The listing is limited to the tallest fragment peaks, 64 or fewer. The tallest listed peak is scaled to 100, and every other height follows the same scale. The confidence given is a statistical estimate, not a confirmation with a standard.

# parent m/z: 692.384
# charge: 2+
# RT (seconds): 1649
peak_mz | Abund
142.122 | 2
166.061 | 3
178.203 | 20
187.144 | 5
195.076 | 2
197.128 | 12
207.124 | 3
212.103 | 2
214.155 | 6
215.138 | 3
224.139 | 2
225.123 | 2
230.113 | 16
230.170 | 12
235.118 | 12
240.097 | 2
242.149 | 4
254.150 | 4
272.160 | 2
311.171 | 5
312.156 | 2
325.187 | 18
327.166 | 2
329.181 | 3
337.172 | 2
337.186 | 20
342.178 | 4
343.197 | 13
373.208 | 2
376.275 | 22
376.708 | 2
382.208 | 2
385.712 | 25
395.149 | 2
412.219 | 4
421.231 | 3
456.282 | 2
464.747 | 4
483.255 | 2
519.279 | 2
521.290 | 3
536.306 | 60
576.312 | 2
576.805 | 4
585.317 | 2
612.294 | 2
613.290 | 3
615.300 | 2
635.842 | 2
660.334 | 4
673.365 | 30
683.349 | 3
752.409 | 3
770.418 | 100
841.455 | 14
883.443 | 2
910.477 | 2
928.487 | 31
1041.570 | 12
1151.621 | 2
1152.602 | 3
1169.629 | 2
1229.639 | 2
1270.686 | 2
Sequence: ITQLSAPHC[Carbamidomethyl]K[TMT6plex] 99%
Modified residues: carbamidomethylation on C9 and a TMT 6/10/11-plex tag on K10 | Chemical formula: C57[13C]4H103N16[15N]O17S | Intensity explained: 79% | Bond coverage: 9 of 9 | Taxon: Mus musculus | Observed mass: 1382.753 Da | Residues whose order the peaks leave open: none
Fragment ions:
y4	770.418
y2	536.306
y6	928.487
y3	673.365
y1	376.275
b3-H2O	325.187
internal-TQ	230.113
y5	841.455
b3	343.197
tag ion	230.170
b2-H2O	197.128
internal-PH	235.118
y7	1041.570
internal-QL-CO	214.155
internal-QLS-H2O	311.171
a2	187.144
y8-NH3++	576.805
y6++	464.747
internal-LSA-H2O	254.150
internal-QL	242.149
b2	215.138
internal-QLS	329.181
internal-PH-CO	207.124
y7++	521.290
y5++	421.231
y4-H2O	752.409
y8-NH3	1152.602
y9++	635.842
internal-TQ-H2O	212.103
y8	1169.629
b4	456.282
y6-H2O	910.477
internal-PHC[Carbamidomethyl]	395.149
y8++	585.317
y8-H2O++	576.312
y2-NH3	519.279
internal-LSA	272.160
y8-H2O	1151.621
y9	1270.686

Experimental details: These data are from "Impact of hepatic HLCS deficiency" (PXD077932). Species of origin: Mus musculus. Experimental condition: run type: fraction series; material: liver; genotype: Hlcs floxed; time: 24 h fasted; tmt mix: eGFP-injected control and iCre-injected Hlcs liver knockout; fraction: 15. The digesting enzyme was trypsin. Fragment spectra were generated by HCD and measured on Orbitrap Fusion Lumos.